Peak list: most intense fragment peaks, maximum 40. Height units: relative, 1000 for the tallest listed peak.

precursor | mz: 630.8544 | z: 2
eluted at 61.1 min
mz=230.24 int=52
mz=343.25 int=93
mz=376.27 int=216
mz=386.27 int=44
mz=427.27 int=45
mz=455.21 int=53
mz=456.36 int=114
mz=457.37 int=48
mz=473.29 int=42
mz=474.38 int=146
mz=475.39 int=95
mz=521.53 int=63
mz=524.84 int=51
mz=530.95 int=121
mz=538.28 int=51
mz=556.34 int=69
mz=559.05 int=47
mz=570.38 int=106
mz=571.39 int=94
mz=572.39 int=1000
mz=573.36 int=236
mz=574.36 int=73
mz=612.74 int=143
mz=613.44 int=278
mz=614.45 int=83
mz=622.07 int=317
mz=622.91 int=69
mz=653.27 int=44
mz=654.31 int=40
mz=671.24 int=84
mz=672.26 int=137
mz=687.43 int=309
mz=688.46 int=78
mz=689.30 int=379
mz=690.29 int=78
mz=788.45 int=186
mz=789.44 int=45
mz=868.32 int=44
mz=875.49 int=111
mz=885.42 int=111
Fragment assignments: 376.27 = y1, 386.27 = b4, 455.21 = b5-18, 473.29 = b5, 530.95 = y8^2+, 556.34 = b6-18, 572.39 = y3, 573.36 = y3 iso1, 622.07 = precursor-18^2+, 671.24 = b7-18, 672.26 = b7-17, 687.43 = y4, 688.46 = y4 iso1, 689.30 = b7, 690.29 = b7 iso1, 788.45 = y5, 789.44 = y5 iso1, 868.32 = b9-17, 875.49 = y6, 885.42 = b9
Peptide: ISANSTDPVK[+229.1629] [0.99]
Modifications: a TMT 6/10/11-plex tag on K10; Elemental formula: C51[13C]4H94N13[15N]O19; Precursor error: +1.4 ppm; Explained intensity: 68%; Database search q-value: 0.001; Residues the ladder does not order: I1-S2, A3-N4, P8-V9

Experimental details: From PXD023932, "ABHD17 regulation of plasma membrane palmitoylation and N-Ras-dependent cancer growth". The sample comes from Homo sapiens. The study characterises ABD957, a selective covalent inhibitor of ABHD17 depalmitoylases, and its effects on N-Ras and proteome-wide protein palmitoylation in NRAS-mutant acute myeloid leukemia cells. OCI-AML3 cells were treated with inhibitors (for example ABD957 or Palmostatin M) and metabolically labelled in situ with the alkyne fatty acid probe 17-ODYA. Labelled proteins were then enriched and quantified by LC-MS. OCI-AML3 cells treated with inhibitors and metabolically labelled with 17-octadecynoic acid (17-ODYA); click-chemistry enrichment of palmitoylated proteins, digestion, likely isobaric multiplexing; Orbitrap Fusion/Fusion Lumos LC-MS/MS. Sample conditions: strain: OCI-AML3; material: cells. Protein cleavage by trypsin. MS/MS fragmentation: CID. The fragment scans are low resolution (about ±0.5 m/z).